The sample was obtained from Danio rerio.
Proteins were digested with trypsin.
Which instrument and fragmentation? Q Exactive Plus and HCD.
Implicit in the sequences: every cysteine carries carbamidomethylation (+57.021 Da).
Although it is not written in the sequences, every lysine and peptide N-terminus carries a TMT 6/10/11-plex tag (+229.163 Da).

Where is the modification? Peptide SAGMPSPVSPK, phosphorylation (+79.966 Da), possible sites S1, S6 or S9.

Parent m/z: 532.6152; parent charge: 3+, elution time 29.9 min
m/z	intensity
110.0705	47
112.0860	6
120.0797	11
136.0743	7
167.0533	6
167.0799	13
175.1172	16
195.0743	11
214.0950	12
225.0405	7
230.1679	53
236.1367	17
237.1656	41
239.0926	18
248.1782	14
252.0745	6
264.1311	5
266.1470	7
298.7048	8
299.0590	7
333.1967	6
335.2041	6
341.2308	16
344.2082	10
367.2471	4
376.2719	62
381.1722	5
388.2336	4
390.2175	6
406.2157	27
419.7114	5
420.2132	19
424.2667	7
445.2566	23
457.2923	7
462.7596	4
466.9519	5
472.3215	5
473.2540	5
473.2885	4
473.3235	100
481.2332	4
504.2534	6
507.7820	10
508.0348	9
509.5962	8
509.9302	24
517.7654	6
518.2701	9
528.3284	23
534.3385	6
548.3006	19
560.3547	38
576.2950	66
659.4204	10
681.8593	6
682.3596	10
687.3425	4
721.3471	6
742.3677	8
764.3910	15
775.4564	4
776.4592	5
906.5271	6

Take y3 at 560.3547 and y4 at 659.4204: this evidence fits S6 and not S9. Looking at b2 at 388.2336, b3 at 445.2566 and b4 at 576.2950, the match is with S6, not with S1. The site is S6, that is, SAGMPS[Phospho]PVSPK.

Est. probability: 99%
Fragment ions: 376.2719 y1; 473.3235 y2; 237.1656 y2^2; 560.3547 y3; 659.4204 y4; 388.2336 b2; 445.2566 b3; 576.2950 b4; 742.3677 b6-98; 548.3006 a4; 230.1679 cleaved tag